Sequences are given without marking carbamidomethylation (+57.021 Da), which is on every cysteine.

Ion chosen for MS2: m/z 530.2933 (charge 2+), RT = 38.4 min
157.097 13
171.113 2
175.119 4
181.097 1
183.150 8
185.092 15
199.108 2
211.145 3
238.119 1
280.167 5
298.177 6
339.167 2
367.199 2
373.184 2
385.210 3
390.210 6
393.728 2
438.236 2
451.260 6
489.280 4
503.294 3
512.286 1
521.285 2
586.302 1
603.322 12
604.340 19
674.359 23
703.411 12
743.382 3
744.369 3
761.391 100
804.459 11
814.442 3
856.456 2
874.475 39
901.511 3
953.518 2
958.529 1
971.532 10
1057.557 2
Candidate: TGPTVTTQVR (0.99)
PTMs: none
Chemical formula: C44H78N14O16
Calculated mass: 1058.5720 Da
Explained intensity: 23%
Backbone bonds with an ion: 7 of 9
Order not shown by the fragments: T7-V9
Peaks accounted for:
157.097 13 none
171.113 2 none
175.119 4 y1
181.097 1 none
183.150 8 none
185.092 15 none
199.108 2 none
211.145 3 none
238.119 1 b3-H2O
280.167 5 int. PTV-H2O
298.177 6 int. PTV
339.167 2 b4-H2O
367.199 2 none
373.184 2 none
385.210 3 none
390.210 6 none
393.728 2 y7-H2O++
438.236 2 b5-H2O
451.260 6 y8++
489.280 4 none
503.294 3 y4
512.286 1 none
521.285 2 parent-H2O++
586.302 1 none
603.322 12 none
604.340 19 y5
674.359 23 none
703.411 12 y6
743.382 3 none
744.369 3 none
761.391 100 none
804.459 11 y7
814.442 3 none
856.456 2 none
874.475 39 none
901.511 3 y8
953.518 2 none
958.529 1 y9
971.532 10 none
1057.557 2 none

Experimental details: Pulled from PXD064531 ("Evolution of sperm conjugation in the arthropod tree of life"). Sample conditions: organism: Cuerna striata; material: spermatostyles (pooled from several males); extract: SDS-PAGE gel slice, in-gel tryptic digest; fraction: gel slice 3. The protease used was trypsin. The experiment used Orbitrap Fusion Lumos as its mass spectrometer.